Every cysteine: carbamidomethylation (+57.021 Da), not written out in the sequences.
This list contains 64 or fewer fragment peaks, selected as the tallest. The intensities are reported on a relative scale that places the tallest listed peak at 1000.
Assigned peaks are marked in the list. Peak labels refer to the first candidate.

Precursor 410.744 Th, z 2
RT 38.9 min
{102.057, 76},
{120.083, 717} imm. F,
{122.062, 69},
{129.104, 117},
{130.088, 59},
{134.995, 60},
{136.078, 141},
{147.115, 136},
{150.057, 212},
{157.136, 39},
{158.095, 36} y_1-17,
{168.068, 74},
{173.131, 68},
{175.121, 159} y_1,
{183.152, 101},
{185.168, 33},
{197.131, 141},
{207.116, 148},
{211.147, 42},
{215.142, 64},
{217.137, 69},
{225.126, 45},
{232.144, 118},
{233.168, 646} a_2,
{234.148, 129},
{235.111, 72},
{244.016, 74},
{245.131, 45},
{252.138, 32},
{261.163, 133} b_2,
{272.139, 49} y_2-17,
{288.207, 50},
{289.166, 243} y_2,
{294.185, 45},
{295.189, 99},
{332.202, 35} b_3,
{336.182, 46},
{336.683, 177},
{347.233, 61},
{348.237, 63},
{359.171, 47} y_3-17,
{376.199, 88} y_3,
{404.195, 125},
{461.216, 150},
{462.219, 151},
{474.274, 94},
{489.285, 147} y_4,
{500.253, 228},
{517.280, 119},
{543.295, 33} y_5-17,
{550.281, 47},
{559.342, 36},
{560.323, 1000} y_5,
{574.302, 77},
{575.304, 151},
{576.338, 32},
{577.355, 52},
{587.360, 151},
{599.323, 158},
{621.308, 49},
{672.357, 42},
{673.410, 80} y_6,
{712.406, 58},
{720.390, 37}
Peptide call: FIALSNR 99%
Share of listed intensity explained: 43%
Backbone bonds with an ion: 6 of 6
Source protein: Prephenate dehydratase (pheA, A0A1D2L6V8)

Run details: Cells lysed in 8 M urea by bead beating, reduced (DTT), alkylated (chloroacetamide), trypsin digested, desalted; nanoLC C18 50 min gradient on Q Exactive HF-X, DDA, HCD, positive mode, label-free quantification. The proteins underwent trypsin digestion. The spectra come from Q Exactive HF-X, and fragmentation was by HCD.